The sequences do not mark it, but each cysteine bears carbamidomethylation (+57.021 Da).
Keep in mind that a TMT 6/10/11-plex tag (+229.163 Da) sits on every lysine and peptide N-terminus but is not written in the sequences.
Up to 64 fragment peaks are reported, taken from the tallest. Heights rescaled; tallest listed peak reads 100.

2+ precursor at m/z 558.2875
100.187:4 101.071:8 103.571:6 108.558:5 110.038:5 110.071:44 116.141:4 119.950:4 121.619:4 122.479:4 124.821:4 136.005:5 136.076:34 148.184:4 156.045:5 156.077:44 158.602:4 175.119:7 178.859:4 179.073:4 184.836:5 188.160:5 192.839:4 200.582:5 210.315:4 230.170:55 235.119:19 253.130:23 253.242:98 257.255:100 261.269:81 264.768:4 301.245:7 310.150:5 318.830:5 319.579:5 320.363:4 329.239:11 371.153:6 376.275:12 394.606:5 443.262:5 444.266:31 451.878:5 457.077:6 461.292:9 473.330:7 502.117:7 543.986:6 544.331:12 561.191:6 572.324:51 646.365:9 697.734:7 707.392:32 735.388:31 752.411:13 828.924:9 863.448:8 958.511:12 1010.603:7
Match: VDQYQPH (confidence 95%)
Error: -0.5 ppm; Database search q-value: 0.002; Precursor neutral mass: 1114.560 Da
Interpreted peaks:
mz,ion
101.07,imm(Q)
110.07,imm(H)
136.08,imm(Y)
156.08,y1
230.17,whole tag
235.12,y2-H2O
253.13,y2
301.25,a1
329.24,b1
444.27,b2
544.33,a3
572.32,b3
707.39,a4
735.39,b4
863.45,b5

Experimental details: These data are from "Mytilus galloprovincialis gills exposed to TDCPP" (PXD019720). The biological source of the sample is Mytilus galloprovincialis. Conditions of this sample: run type: fraction series; material: gills; mixed conditions: control, solvent control (acetone) and TDCPP 10 µg/L at 7 and 28 days; extract: high pH reversed-phase peptide fraction; fraction: fraction 5. For digestion, trypsin was used. For these measurements the instrument was LTQ Orbitrap Elite.